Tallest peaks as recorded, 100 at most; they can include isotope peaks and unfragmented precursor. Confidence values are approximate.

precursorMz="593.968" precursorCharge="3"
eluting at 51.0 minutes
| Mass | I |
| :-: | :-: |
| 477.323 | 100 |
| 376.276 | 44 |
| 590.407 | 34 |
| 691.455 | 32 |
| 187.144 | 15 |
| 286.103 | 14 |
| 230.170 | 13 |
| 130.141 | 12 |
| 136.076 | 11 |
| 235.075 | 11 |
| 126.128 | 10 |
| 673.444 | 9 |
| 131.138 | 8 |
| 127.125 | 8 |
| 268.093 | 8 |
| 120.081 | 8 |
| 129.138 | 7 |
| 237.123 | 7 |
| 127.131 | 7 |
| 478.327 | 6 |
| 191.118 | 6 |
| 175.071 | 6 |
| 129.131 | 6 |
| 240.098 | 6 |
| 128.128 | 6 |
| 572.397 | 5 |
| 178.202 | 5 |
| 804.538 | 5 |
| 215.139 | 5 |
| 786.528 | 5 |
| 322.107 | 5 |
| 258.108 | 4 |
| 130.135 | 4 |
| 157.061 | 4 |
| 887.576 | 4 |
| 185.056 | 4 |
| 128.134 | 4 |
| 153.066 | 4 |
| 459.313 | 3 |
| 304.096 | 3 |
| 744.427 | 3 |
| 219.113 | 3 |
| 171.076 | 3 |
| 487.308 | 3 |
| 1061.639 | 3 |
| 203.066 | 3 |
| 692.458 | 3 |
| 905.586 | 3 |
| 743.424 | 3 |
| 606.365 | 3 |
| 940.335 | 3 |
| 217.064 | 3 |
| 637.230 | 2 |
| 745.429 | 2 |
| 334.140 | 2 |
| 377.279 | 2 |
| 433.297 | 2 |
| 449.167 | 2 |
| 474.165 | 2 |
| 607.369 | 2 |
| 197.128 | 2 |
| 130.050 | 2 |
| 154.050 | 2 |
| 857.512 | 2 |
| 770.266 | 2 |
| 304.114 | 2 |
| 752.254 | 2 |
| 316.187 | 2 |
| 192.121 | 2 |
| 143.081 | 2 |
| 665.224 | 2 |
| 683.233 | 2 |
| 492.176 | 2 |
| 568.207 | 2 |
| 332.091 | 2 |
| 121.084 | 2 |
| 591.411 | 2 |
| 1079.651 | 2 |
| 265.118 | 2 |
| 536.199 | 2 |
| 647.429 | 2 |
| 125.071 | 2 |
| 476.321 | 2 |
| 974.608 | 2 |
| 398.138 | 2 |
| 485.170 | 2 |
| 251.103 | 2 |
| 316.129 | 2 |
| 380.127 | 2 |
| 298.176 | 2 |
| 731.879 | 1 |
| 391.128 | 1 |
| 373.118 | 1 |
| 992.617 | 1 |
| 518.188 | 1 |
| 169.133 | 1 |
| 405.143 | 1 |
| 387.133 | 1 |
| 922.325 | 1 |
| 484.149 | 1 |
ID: DSTYSM(+15.99)SSTLTLTK(+229.16) - 99%
Mods: oxidation on M6 and a TMT 6/10/11-plex tag on K14 | Calculated mass: 1778.8811 Da | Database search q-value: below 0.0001 | Neutral mass: 1778.882 Da
Explained peaks:
  126.128 tag reporter
  127.125 tag reporter
  127.131 tag reporter
  128.128 tag reporter
  128.134 tag reporter
  129.131 tag reporter
  129.138 tag reporter
  130.135 tag reporter
  130.141 tag reporter
  131.138 tag reporter
  136.076 immonium Y
  175.071 a(2)
  185.056 b(2)-H2O
  187.144 TL-CO internal
  197.128 TL-H2O internal
  203.066 b(2)
  215.139 TL internal
  217.064 SM(+15.99)-H2O internal
  230.170 tag ion
  235.075 SM(+15.99) internal
  237.123 TY-CO internal
  251.103 YS internal
  265.118 TY internal
  286.103 b(3)-H2O
  298.176 TLT-H2O internal
  304.096 SM(+15.99)S-H2O internal
  304.114 b(3)
  316.187 TLT internal
  322.107 SM(+15.99)S internal
  376.276 y(1)
  377.279 y(1) 13C
  380.127 YSM(+15.99)-H2O internal
  398.138 YSM(+15.99) internal
  449.167 b(4)-H2O
  459.313 y(2)-H2O
  477.323 y(2)
  478.327 y(2) 13C
  485.170 YSM(+15.99)S internal
  536.199 b(5)-H2O
  572.397 y(3)-H2O
  590.407 y(3)
  591.411 y(3) 13C
  673.444 y(4)-H2O
  683.233 b(6)-H2O
  691.455 y(4)
  692.458 y(4) 13C
  770.266 b(7)-H2O
  786.528 y(5)-H2O
  804.538 y(5)
  887.576 y(6)-H2O
  905.586 y(6)
  974.608 y(7)-H2O
  992.617 y(7)
  1061.639 y(8)-H2O
  1079.651 y(8)

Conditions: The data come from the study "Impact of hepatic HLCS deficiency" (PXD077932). The sample was taken from Mus musculus. Experimental condition: run type: fraction series; material: liver; genotype: Hlcs floxed; time: 24 h fasted; tmt mix: eGFP-injected control and iCre-injected Hlcs liver knockout; fraction: 17. Proteins were digested with trypsin. Spectra from Orbitrap Fusion Lumos, fragmentation method HCD.